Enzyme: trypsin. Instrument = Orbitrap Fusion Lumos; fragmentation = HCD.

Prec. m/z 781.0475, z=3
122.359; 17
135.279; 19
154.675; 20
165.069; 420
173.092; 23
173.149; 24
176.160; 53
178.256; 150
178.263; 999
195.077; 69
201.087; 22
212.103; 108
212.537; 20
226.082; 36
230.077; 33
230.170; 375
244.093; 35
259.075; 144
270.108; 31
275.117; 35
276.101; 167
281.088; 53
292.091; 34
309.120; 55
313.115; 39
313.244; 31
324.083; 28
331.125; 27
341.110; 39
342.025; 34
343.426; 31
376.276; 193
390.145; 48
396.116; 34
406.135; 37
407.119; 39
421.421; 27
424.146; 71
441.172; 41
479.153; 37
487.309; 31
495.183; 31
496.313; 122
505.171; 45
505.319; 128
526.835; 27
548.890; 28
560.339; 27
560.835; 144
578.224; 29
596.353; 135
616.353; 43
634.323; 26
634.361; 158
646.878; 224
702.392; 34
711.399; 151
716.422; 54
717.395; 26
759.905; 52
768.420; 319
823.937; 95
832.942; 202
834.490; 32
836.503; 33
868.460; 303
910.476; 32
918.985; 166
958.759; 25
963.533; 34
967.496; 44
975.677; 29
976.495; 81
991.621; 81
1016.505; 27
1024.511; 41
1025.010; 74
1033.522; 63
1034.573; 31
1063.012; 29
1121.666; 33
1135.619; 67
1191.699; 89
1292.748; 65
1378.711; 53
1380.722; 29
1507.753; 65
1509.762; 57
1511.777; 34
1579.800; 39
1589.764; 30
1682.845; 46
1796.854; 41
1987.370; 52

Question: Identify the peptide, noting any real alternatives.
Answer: M(+15.99)QNDTAENETAEK(+229.16)EEK(+229.16) - 0.99

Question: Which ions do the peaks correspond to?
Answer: 230.170 (tag ion); 768.420 (y9++); 868.460 (y11++); 646.878 (y7++); 832.942 (y10++); 376.276 (y1); 276.101 (b2); 918.985 (y12++); 634.361 (y3); 711.399 (y8++); 560.835 (y5++); 259.075 (b2-NH3); 596.353 (y6++); 505.319 (y2); 496.313 (y4++); 212.103 (b2-CH4SO); 823.937 (y10-H2O++); 1191.699 (y6); 991.621 (y4); 976.495 (y13++); 1025.010 (y14-NH3++); 1292.748 (y7); 1033.522 (y14++); 759.905 (y9-NH3++); 390.145 (b3); 505.171 (b4); 967.496 (y13-H2O++); 616.353 (y3-H2O); 1024.511 (y14-H2O++); 441.172 (b4-CH4SO); 313.115 (internal-NDT-H2O); 226.082 (internal-EN-H2O); 244.093 (internal-EN); 702.392 (y8-H2O++); 230.077 (internal-ND); 910.476 (y12-NH3++); 487.309 (y2-H2O); 331.125 (internal-NDT); 173.092 (internal-TA); 201.087 (internal-AE)

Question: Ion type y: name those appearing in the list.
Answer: y1, y2, y3, y4, y5, y6, y7, y8, y9, y10, y11, y12, y13 and y14.

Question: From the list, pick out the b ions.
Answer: b2, b3 and b4.